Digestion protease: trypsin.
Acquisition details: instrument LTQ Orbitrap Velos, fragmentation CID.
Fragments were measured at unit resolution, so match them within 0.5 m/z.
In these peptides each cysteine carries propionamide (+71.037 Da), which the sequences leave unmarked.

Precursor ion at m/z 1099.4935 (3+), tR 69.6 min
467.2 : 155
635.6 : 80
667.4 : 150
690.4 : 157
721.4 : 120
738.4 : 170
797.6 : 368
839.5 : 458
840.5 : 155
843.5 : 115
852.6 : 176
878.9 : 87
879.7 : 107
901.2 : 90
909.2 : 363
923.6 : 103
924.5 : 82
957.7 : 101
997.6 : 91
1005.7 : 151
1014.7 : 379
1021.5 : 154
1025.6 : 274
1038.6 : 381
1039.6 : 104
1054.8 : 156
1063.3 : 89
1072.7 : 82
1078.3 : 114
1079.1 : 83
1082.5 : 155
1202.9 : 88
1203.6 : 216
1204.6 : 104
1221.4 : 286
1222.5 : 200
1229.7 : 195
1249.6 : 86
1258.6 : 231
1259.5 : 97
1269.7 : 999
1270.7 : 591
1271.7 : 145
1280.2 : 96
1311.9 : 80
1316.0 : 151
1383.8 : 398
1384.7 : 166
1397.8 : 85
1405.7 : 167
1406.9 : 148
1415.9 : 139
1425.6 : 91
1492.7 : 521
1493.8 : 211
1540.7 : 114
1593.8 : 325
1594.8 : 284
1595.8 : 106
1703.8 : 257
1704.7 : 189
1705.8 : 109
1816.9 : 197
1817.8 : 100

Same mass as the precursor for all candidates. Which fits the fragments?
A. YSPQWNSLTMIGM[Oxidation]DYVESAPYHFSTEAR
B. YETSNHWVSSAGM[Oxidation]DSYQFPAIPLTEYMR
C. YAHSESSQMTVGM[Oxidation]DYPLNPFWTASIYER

YAHSESSQMTVGM[Oxidation]DYPLNPFWTASIYER, labeled C.

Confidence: 95%
Explained peaks:
y3+: 467.2
y10++: 635.6
y5+: 667.4
y6-NH3+: 721.4
y6+: 738.4
y13++: 797.6
y7+: 839.5
y7+ iso1: 840.5
b15-H2O++: 843.5
b15++: 852.6
y14++: 878.9
b16++: 901.2
b17++: 957.7
b18++: 1014.7
b9+ or y26+++: 1021.5
y8+: 1025.6
y17++: 1038.6
b19++: 1063.3
b11-H2O+: 1203.6
b11-H2O+ iso1: 1204.6
b21++: 1229.7
y10+: 1269.7
y10+ iso1: 1270.7
b22++: 1280.2
y22++: 1311.9
b23++: 1316.0
y11+: 1383.8
y11+ iso1: 1384.7
b25++: 1415.9
b13+: 1425.6
b14+: 1540.7
y13+: 1593.8
y13+ iso1: 1594.8
b15+: 1703.8
b15+ iso1: 1704.7